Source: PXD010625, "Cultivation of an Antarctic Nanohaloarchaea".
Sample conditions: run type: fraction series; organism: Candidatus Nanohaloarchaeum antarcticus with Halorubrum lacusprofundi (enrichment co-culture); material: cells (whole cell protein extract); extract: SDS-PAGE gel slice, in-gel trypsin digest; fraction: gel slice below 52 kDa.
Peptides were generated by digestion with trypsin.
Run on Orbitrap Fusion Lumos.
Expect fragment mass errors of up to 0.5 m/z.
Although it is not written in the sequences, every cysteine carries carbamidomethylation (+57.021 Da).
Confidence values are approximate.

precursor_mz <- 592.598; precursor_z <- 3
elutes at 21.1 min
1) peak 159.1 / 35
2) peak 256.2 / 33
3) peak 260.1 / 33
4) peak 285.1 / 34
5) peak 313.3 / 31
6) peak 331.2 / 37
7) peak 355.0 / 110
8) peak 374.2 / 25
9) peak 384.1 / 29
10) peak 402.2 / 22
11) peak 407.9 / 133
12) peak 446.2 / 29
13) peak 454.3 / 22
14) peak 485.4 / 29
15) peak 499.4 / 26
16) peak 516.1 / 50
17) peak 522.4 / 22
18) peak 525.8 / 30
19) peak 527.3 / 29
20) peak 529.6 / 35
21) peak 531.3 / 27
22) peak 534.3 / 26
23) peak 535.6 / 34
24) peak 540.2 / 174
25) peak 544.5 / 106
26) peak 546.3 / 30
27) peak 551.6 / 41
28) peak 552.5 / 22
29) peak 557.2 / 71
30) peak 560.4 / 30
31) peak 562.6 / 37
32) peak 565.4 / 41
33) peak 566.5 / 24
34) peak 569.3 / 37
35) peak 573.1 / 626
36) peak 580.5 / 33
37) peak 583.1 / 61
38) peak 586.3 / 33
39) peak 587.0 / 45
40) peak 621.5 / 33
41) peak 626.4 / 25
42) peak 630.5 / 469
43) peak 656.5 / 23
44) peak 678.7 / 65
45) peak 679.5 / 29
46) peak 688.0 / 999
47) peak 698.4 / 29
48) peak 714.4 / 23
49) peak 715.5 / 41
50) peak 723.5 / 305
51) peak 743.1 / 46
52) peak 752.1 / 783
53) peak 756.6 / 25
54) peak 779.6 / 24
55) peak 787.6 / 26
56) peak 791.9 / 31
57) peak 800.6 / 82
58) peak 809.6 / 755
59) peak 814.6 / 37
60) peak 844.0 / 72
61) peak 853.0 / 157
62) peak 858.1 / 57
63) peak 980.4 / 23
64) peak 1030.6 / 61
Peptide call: ASDGADDGGTDVTERPGR, 99%
Modifications: none
Chemical formula: C68H110N24O32
Cleavages seen: 11 of 17
Precursor neutral mass: 1774.772 Da
Order not fixed by the main ion series: T10-D11, V12-E14, R15-R18
Peak identities: y4 (485.4); y7 +VTE (814.6); y7++ (407.9); y9 +TD (1030.6); y10++ +G (544.5); y11++ +G (573.1); y12++ +D (630.5); y13++ +D (688.0); y14++ +A (723.5); y15++ +G (752.1); y16++ +D (809.6); y16+++ (540.2); y17++ +S (853.0); b2 +AS (159.1); b4 +DG (331.2); b5 +A (402.2); y16-H2O++ (800.6); b5-H2O (384.1)